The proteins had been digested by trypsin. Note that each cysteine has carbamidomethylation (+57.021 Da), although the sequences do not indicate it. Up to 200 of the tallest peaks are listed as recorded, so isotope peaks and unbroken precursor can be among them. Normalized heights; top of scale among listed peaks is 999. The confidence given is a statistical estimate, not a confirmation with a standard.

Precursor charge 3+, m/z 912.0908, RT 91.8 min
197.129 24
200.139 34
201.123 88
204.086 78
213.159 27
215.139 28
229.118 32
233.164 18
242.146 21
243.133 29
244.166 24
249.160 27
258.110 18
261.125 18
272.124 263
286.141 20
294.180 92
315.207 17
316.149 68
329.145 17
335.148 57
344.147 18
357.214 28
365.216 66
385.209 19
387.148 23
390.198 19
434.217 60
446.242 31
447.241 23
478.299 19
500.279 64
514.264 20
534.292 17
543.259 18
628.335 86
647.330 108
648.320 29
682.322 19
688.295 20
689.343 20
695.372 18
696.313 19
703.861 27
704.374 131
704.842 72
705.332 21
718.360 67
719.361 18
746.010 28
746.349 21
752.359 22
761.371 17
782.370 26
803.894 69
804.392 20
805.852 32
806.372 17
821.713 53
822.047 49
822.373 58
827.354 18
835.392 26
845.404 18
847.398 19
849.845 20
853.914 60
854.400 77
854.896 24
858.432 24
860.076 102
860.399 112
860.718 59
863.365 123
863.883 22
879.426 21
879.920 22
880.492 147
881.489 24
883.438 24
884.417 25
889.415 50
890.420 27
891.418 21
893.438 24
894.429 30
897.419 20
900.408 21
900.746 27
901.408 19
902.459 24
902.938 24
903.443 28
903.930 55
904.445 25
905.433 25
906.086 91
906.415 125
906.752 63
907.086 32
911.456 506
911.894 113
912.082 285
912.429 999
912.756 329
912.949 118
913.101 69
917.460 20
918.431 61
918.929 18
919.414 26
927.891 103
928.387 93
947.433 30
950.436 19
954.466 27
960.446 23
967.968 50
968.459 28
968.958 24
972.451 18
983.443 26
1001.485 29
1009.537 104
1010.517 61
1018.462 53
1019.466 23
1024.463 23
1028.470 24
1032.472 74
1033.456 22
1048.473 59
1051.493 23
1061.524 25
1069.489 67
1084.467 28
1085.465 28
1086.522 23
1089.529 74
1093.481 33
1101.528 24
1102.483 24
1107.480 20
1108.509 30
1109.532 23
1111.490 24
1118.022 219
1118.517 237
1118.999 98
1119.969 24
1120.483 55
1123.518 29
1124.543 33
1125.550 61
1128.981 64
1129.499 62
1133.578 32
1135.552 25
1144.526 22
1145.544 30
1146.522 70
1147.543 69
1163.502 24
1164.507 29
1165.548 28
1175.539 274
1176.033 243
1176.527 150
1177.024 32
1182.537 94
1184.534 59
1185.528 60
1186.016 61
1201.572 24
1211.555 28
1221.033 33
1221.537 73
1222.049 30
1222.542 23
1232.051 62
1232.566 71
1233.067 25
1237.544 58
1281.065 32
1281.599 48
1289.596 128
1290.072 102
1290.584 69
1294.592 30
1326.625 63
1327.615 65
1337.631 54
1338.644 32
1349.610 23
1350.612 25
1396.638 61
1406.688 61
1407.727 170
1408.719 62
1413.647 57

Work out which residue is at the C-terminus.
Lysine (K).

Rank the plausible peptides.
GVDLDGNEVERHSSDDEPFSALAFK (almost certain)

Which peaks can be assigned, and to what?
201.12	int(DL-28)
229.12	int(DL)
272.12	b(3)
286.14	int(LDG)
294.18	y(2)
344.15	int(DLD)
357.21	a(4)
365.22	y(3)
385.21	b(4)
478.30	y(4)
514.26	int(EVER)
696.31	b(13)-17(2+)
805.85	b(15)(2+)
821.71	y(22)(3+)
822.05	y(22)(3+) M+1
845.40	y(15)-17(2+)
853.91	y(15)(2+)
863.37	b(16)(2+)
880.49	y(8)
881.49	y(8) M+1
906.09	precursor-18(3+)
906.42	precursor-18(3+) M+1
906.75	precursor-18(3+) M+2
907.09	precursor-18(3+) M+3
918.43	y(16)(2+)
918.93	y(16)(2+) M+1
927.89	b(17)(2+)
928.39	b(17)(2+) M+1
967.97	y(17)(2+)
1009.54	y(9)
1028.47	b(10)
1032.47	y(18)(2+)
1084.47	b(20)-18(2+)
1089.53	y(19)(2+)
1093.48	b(20)(2+)
1118.02	y(20)(2+)
1118.52	y(20)(2+) M+1
1119.97	b(21)-18(2+)
1120.48	b(21)-17(2+)
1124.54	y(10)
1128.98	b(21)(2+)
1175.54	y(21)(2+)
1176.03	y(21)(2+) M+1
1176.53	y(21)(2+) M+2
1177.02	y(21)(2+) M+3
1184.53	b(11)
1185.53	b(22)(2+)
1221.03	b(23)(2+)
1221.54	b(23)(2+) M+1
1222.05	b(23)(2+) M+2
1222.54	b(23)(2+) M+3
1232.05	y(22)(2+)
1281.07	y(23)-17(2+)
1289.60	y(23)(2+)
1294.59	b(24)(2+)
1326.63	y(12)
1396.64	y(13)-17
1413.65	y(13)